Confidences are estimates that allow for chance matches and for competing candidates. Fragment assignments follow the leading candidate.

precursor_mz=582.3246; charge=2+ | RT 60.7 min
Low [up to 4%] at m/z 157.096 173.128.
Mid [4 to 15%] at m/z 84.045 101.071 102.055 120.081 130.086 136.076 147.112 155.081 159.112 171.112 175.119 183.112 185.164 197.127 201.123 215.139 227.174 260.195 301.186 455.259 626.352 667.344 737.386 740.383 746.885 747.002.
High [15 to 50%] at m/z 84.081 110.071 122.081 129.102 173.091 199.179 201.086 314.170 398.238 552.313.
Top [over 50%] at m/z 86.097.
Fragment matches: {"immonium E-H2O": 84.045, "immonium K-NH3": 84.081, "immonium L/I": 86.097, "immonium E": 102.055, "y1-H2O": 129.102, "y1-NH3": 130.086, "y1": 147.112, "internal PG": 155.081, "a2": 173.091, "internal LI-CO": 199.179, "b2": 201.086, "internal LI": 227.174, "y3": 301.186, "b3": 314.170, "y4": 398.238, "y5": 455.259, "y6": 552.313, "y8": 737.386}
Possible sequences:
#1 AELIANPGPPGK | 99%
PTMs: none | Precursor mass error: +0.0 ppm | Intensity explained: 72% | Cleavages seen: 8 of 11 | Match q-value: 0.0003 | Observed mass: 1162.635 Da | Residues the ladder does not order: A1-E2, A5-N6, P10-G11

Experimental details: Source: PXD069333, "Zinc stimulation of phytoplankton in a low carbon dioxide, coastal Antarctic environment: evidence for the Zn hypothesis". Conditions of this sample: organism: marine phytoplankton community (marine metagenome); material: seawater particulate biomass on GFF filter; setting: coastal Antarctic surface ocean, shipboard incubation. Digestion protease: trypsin. These spectra were measured on Orbitrap Fusion.